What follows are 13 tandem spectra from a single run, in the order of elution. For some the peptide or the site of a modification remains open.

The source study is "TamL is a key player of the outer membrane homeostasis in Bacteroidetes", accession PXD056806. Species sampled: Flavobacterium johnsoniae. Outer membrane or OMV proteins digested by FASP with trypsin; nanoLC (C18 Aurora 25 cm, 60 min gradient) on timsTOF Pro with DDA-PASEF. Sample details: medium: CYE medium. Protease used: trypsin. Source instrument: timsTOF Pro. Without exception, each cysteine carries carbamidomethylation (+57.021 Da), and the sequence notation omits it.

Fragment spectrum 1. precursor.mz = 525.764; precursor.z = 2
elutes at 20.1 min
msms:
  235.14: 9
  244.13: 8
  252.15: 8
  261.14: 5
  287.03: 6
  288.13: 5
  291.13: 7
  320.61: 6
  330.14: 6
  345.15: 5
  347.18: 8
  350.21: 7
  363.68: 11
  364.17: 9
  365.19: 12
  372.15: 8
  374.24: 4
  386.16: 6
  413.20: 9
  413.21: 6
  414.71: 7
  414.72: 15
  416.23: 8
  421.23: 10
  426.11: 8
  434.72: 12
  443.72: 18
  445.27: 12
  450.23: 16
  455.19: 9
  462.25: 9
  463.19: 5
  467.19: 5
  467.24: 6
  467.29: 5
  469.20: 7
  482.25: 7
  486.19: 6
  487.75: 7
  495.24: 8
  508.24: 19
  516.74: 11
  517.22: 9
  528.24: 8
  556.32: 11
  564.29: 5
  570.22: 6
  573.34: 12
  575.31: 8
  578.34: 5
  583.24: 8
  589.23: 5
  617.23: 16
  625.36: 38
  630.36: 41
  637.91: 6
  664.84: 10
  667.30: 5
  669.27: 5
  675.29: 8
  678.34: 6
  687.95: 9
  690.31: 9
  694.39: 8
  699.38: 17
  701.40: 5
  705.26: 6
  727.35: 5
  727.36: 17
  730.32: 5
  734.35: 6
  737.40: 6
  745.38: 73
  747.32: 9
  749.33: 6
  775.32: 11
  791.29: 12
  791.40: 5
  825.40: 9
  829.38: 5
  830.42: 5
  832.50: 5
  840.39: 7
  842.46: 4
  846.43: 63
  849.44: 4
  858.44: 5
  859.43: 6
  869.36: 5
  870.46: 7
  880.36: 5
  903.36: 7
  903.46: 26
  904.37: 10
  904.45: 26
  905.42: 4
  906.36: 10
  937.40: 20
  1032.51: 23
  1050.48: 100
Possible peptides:
  FGTN(deam)GQANLK 99%
Mods: deamidation on N4 | Matched intensity: 24%
Fragment ions: 288.13 = b3-H2O+; 374.24 = y3+; 414.71 = y8-H2O++; 443.72 = y9-NH3++; 445.27 = y4+; 556.32 = y5-NH3+; 573.34 = y5+; 589.23 = b6-NH3+; 630.36 = y6+; 745.38 = y7+; 846.43 = y8+; 903.46 = y9+

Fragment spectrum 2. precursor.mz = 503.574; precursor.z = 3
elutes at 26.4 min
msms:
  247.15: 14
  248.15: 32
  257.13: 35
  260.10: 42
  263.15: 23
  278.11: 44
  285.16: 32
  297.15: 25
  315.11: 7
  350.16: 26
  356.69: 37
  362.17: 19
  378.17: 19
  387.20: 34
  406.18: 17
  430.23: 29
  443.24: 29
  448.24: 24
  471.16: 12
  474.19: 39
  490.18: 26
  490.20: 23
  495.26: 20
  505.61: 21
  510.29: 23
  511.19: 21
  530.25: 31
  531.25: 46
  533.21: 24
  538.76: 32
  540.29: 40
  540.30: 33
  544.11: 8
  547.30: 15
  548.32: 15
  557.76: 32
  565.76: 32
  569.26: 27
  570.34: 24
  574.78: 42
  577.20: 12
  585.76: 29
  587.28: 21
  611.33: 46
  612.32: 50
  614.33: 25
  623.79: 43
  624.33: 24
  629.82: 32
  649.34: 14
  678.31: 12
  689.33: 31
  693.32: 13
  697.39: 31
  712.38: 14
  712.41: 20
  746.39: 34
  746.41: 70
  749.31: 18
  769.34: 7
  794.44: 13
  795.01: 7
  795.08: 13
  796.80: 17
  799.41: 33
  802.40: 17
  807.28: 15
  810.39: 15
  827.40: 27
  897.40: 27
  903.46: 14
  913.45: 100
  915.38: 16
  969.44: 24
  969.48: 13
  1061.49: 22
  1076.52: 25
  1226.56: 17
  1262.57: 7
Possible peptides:
  FVN(deam)AYNSTAVEHR 95%
Mods: deamidation on N3 | Matched intensity: 22%
Fragment ions: 247.15 = b2+; 356.69 = y6++; 362.17 = b3+; 530.25 = y9-NH3++; 538.76 = y9++; 540.29 = y4+; 565.76 = y10-NH3++; 611.33 = y5+; 712.38 = y6+; 799.41 = y7+; 913.45 = y8+; 969.44 = b9+; 1076.52 = y9+; 1262.57 = y11+

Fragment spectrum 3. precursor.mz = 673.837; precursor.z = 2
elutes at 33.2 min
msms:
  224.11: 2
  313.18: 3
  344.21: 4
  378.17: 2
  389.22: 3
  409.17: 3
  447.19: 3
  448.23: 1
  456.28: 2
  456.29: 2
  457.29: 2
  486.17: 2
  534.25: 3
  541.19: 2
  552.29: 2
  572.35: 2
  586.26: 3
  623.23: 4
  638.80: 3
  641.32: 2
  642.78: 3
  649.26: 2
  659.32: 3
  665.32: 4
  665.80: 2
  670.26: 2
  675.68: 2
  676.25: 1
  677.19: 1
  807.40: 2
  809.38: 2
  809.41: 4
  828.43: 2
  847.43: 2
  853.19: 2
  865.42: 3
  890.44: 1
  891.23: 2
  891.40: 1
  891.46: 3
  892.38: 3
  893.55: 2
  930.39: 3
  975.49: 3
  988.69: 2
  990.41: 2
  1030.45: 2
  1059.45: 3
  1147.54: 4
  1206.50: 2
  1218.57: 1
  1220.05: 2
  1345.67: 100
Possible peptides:
  KAGDQEFDLPAR 80%
Fragment ions: 456.29 = y4+; 665.32 = prec-NH3++; 847.43 = y7+; 891.40 = b8+; 975.49 = y8+; 1147.54 = y10+; 1218.57 = y11+

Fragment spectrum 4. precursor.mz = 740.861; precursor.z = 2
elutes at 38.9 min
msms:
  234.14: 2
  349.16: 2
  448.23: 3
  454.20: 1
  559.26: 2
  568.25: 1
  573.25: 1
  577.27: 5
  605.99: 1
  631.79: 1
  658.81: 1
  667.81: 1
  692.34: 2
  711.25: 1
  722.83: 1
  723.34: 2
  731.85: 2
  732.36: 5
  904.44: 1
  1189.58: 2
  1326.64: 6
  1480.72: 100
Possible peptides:
  PGHGVEWNEQISK 99%
Mods: none | Matched intensity: 93%
Fragment ions: 234.14 = y2+; 349.16 = b4+; 448.23 = b5+; 559.26 = b6-H2O+; 577.27 = b6+; 658.81 = b12-H2O++; 667.81 = b12++; 692.34 = y12++; 731.85 = prec-H2O++; 732.36 = prec-NH3++; 904.44 = y7+; 1189.58 = y10+; 1326.64 = y11+; 1480.72 = prec+

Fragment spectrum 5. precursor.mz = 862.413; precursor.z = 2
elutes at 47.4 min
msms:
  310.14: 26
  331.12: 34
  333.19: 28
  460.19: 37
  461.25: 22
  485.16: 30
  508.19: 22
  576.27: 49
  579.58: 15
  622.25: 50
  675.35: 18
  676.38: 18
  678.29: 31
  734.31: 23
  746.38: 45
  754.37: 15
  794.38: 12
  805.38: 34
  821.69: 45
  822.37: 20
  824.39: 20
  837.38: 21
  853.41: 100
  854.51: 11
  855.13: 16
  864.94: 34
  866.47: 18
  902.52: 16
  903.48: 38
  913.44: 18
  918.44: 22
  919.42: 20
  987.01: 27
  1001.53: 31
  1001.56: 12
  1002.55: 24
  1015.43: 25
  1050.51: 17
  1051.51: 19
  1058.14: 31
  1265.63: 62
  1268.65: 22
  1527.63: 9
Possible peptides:
  NTN(deam)QYTVLNVDQASR 50%
  N(deam)TNQYTVLNVDQASR 40%
The doubt is over which residue is modified.
Fragment ions (first sequence): 331.12 = b3+; 333.19 = y3+; 461.25 = y4+; 576.27 = y5+; 622.25 = b5+; 675.35 = y6+; 805.38 = y14++; 822.37 = b7+; 853.41 = prec-H2O++; 918.44 = b8-NH3+; 1001.53 = y9+; 1265.63 = y11+

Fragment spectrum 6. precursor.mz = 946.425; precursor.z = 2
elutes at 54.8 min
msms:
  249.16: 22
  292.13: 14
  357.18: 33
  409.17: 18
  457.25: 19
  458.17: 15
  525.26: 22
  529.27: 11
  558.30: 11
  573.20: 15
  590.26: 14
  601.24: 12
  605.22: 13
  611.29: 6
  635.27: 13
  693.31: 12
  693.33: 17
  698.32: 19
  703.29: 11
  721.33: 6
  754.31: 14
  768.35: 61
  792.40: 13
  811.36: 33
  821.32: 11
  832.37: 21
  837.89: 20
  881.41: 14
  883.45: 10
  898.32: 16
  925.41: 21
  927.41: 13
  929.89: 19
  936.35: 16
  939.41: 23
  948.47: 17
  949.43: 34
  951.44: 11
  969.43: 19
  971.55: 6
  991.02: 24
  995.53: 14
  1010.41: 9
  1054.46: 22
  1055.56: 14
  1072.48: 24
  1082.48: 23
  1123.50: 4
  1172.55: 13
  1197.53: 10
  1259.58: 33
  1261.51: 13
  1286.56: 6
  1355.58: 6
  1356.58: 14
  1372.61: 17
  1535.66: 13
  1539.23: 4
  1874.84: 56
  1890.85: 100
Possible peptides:
  DIQYNSVFNNN(deam)GSGYAK 75%
  DIQYNSVFNN(deam)NGSGYAK 20%
The doubt is over which residue is modified.
Fragment ions (first sequence): 292.13 = internal GYA; 357.18 = b3+; 525.26 = y5+; 703.29 = b6-H2O+; 721.33 = b6+; 768.35 = y14++; 811.36 = y8+; 832.37 = y15++; 925.41 = y9+; 949.43 = b8-H2O+; 1054.46 = y10-H2O+; 1072.48 = y10+; 1355.58 = y13-NH3+; 1372.61 = y13+; 1535.66 = y14+

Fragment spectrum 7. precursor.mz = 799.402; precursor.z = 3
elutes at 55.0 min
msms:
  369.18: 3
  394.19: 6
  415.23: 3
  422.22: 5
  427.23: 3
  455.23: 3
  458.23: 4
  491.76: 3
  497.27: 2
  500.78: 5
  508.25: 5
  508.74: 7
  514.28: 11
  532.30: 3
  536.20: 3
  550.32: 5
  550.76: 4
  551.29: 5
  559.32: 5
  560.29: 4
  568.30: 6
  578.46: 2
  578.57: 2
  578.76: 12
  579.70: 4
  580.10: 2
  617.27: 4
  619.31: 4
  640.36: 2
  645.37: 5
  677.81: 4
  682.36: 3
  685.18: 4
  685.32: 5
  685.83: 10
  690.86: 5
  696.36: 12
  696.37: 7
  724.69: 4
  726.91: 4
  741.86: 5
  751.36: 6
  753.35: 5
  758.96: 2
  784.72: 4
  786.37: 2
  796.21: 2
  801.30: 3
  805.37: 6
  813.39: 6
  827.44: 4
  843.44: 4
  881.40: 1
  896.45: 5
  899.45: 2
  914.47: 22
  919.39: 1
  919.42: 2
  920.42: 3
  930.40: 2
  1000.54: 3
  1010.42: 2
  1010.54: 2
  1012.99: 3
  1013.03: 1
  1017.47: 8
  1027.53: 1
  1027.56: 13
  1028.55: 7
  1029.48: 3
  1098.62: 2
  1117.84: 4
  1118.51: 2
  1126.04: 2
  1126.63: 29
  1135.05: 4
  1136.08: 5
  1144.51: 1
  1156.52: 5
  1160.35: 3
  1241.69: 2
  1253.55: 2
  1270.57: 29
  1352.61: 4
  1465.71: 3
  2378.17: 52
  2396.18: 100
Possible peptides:
  KPEAAAQFALVNGT(-h2o)PGGTSSYGYK 40%
Fragment ions: 369.18 = internal PEAA; 394.19 = y7-H2O++; 422.22 = b8++; 497.27 = b5+; 508.74 = y10++; 514.28 = b10++; 551.29 = b6-NH3+; 568.30 = b6+; 578.76 = y12++; 682.36 = b14-NH3++; 685.32 = y14++; 690.86 = b14++; 696.37 = b7+; 741.86 = y15++; 805.37 = y7+; 843.44 = b8+; 896.45 = b9-H2O+; 914.47 = b9+; 919.42 = y9+; 1010.54 = b10-NH3+; 1012.99 = y21-NH3++; 1027.56 = b10+; 1126.04 = y23-NH3++; 1126.63 = b11+; 1156.52 = y12+; 1253.55 = y13-NH3+; 1270.57 = y13+; 1352.61 = y14-NH3+; 1465.71 = y15-NH3+; 2396.18 = prec+

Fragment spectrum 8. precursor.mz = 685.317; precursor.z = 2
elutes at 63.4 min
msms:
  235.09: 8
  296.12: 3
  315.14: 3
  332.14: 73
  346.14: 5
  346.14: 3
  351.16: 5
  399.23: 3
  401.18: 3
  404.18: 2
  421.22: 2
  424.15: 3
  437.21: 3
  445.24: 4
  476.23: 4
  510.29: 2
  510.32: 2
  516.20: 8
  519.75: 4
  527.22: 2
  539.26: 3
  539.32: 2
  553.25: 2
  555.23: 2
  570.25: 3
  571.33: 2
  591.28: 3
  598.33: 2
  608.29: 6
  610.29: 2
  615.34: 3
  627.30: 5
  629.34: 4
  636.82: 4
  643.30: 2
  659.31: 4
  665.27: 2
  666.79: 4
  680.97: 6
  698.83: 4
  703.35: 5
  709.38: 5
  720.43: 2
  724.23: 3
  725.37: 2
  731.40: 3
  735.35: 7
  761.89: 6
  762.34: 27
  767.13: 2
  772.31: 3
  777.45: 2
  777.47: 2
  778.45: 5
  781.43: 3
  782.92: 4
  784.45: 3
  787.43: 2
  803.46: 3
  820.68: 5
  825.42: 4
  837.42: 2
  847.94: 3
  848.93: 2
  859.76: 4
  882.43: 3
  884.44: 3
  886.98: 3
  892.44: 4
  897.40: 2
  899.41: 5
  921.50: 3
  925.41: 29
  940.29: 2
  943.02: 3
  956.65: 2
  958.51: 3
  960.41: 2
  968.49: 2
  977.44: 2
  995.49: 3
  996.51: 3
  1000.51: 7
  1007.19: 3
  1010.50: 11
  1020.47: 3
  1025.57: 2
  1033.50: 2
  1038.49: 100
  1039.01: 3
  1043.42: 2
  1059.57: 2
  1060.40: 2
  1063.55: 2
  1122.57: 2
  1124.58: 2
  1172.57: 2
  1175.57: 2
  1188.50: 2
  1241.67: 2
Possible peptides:
  REDDFVYLPTD 99%
Mods: none | Matched intensity: 51%
Fragment ions: 235.09 = y2+; 332.14 = y3+; 401.18 = b3+; 516.20 = b4+; 519.75 = b8++; 608.29 = y5+; 610.29 = b10-NH3++; 762.34 = b6+; 925.41 = b7+; 1010.50 = a8+; 1020.47 = b8-H2O+; 1038.49 = b8+

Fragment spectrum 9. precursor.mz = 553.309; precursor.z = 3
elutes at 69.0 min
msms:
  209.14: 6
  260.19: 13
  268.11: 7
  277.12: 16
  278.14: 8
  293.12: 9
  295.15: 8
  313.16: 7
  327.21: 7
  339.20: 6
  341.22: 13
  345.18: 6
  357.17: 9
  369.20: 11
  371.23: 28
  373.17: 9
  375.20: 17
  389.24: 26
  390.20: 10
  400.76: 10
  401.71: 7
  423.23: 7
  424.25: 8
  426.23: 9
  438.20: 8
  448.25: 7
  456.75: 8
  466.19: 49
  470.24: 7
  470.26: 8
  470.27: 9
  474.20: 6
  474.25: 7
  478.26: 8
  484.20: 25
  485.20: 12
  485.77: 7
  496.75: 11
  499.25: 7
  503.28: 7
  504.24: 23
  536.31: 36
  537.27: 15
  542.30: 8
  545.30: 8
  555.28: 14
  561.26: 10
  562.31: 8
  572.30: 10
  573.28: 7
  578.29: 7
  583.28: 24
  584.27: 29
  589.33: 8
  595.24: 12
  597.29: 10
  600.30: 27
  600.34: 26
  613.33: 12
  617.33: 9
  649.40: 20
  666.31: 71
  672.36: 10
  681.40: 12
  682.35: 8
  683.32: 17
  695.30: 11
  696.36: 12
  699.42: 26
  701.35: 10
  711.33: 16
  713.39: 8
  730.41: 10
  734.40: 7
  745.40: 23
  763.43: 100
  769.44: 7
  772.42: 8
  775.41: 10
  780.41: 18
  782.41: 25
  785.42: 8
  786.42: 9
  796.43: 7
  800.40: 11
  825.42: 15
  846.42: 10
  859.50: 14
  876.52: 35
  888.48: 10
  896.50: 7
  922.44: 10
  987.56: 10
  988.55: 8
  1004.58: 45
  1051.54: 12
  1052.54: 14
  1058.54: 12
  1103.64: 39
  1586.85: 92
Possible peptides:
  VT(-h2o)DKEVQINIFEIK 40%
  VTD(-h2o)KEVQINIFEIK 20%
  VTDKE(-h2o)VQINIFEIK 10%
The doubt is over which residue is modified.
Fragment ions (first sequence): 278.14 = b5++; 341.22 = internal VQI; 371.23 = y3-H2O+; 375.20 = internal NIF; 389.24 = y3+; 390.20 = internal IFE; 426.23 = b4+; 448.25 = b8++; 470.26 = internal EVQI; 496.75 = b9-NH3++; 504.24 = internal NIFE; 536.31 = y4+; 537.27 = b5-H2O+; 555.28 = b5+; 649.40 = y5+; 763.43 = y6+; 782.41 = b7+; 859.50 = y7-NH3+; 876.52 = y7+; 987.56 = y8-NH3+; 1004.58 = y8+; 1103.64 = y9+

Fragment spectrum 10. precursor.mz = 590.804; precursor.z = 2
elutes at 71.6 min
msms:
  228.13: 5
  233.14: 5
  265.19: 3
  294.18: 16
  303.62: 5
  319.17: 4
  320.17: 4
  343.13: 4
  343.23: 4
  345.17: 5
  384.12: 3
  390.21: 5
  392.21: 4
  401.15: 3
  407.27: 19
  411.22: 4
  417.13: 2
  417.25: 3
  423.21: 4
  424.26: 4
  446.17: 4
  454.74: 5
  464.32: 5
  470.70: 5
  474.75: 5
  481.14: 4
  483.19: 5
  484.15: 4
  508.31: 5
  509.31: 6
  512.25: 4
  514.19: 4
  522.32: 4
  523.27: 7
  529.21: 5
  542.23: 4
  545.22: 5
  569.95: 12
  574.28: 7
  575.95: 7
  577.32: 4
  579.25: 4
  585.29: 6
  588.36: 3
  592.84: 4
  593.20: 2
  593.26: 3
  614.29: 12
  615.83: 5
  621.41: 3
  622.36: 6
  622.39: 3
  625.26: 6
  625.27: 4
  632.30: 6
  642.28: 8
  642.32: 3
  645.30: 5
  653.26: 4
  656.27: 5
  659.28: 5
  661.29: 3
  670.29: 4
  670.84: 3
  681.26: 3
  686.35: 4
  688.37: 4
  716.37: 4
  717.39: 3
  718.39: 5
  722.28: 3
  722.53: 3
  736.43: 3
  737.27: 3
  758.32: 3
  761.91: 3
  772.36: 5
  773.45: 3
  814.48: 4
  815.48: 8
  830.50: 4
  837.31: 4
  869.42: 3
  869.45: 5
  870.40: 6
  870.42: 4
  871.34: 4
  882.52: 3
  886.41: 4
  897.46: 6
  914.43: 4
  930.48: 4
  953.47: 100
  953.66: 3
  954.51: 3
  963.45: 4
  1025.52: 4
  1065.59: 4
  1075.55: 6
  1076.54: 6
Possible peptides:
  NIGCN(deam)LTIKF 95%
Mods: deamidation on N5 | Matched intensity: 30%
Fragment ions: 228.13 = b2+; 294.18 = y2+; 343.23 = internal TIK; 407.27 = y3+; 508.31 = y4+; 621.41 = y5+; 656.27 = b6-NH3+; 736.43 = y6+; 869.42 = b8-H2O+; 870.40 = b8-NH3+; 953.47 = y8+

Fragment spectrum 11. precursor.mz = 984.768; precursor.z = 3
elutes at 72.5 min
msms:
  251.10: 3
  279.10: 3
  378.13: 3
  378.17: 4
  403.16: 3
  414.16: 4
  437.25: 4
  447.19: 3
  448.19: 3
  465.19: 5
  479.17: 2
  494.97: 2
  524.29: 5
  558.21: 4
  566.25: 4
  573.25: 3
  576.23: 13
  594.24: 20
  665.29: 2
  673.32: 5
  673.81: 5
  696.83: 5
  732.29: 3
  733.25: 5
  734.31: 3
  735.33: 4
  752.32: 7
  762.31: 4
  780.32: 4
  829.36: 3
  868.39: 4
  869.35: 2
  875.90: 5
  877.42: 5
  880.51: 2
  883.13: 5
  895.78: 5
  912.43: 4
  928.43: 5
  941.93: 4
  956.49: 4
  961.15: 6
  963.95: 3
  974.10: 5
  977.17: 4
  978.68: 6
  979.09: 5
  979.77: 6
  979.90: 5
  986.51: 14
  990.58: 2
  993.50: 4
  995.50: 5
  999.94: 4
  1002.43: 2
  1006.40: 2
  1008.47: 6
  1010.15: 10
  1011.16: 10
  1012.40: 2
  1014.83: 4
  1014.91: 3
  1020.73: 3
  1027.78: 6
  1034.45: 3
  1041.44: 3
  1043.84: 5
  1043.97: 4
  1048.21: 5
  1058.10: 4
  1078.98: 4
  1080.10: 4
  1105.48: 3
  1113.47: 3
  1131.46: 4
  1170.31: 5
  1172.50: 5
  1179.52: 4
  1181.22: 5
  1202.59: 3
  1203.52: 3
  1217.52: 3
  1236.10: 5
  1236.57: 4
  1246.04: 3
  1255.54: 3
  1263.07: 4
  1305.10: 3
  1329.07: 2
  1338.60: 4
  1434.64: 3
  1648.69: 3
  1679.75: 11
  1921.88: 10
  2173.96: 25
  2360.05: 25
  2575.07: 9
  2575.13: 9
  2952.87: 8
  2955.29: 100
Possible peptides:
  YDVSEWSYTAAGNYKFNDN(deam)MASYVR 40%
  YDVSEWSYTAAGNYKFN(deam)DNMASYVR 40%
The doubt is over which residue is modified.
Fragment ions (first sequence): 251.10 = a2+; 279.10 = b2+; 378.17 = b3+; 437.25 = y3+; 447.19 = b4-H2O+; 465.19 = b4+; 524.29 = y4+; 566.25 = a5+; 576.23 = b5-H2O+; 594.24 = b5+; 673.32 = y11++; 752.32 = a6+; 762.31 = b6-H2O+; 780.32 = b6+; 868.39 = b15++; 875.90 = y15++; 941.93 = b16++; 979.09 = prec-NH3+++; 1012.40 = b8-H2O+; 1034.45 = y18-H2O++; 1113.47 = b9-H2O+; 1131.46 = b9+; 1217.52 = y10+; 1255.54 = b11-H2O+; 1329.07 = y23-NH3++; 1679.75 = y14+; 2575.13 = y22+

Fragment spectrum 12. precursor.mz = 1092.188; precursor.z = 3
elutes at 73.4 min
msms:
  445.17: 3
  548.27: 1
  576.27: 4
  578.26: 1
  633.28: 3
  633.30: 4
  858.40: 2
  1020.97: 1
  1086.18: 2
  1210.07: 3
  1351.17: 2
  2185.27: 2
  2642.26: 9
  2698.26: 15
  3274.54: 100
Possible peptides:
  TMTEIGPGATIYSYGEHPYVWN(deam)GTASTLTR 35%
  TMTEIGPGATIYSYGEHPYVWNGTASTLTR as its M+1 isotope 10%
A deamidated peptide is hard to tell from a heavier isotope of the unmodified one.
Fragment ions (first sequence): 445.17 = b4-H2O+; 576.27 = b5+; 633.30 = b6+; 858.40 = b9+; 1086.18 = prec-H2O+++; 2642.26 = y24+; 2698.26 = b25+; 3274.54 = prec+

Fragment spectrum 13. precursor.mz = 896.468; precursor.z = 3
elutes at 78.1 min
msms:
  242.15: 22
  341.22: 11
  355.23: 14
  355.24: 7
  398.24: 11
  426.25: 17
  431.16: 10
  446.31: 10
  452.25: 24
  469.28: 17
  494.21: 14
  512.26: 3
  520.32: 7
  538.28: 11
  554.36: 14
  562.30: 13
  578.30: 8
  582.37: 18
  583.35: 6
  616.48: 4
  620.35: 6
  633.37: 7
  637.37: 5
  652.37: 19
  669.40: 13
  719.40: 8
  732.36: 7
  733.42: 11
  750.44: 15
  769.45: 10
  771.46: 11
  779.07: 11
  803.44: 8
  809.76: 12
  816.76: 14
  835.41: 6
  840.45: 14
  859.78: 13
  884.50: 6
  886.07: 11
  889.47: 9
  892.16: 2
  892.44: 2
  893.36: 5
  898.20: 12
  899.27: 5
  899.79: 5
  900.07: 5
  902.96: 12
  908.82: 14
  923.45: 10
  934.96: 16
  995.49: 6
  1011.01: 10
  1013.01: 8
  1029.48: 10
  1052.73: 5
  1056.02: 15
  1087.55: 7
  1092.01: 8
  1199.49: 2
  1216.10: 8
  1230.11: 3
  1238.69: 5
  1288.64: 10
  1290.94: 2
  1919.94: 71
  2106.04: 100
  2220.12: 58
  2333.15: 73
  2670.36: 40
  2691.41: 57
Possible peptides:
  IGALNLSVN(deam)GNFSYIKNEITYIDK 85%
Mods: deamidation on N9 | Matched intensity: 44%
Fragment ions: 242.15 = b3+; 341.22 = internal LNL; 355.24 = b4+; 452.25 = b5-NH3+; 469.28 = b5+; 538.28 = y4+; 554.36 = a6+; 562.30 = y9++; 582.37 = b6+; 652.37 = b7-NH3+; 669.40 = b7+; 750.44 = b8-H2O+; 902.96 = y15++; 995.49 = y8+; 1288.64 = b13+; 1919.94 = y16+; 2106.04 = y18+; 2333.15 = y20+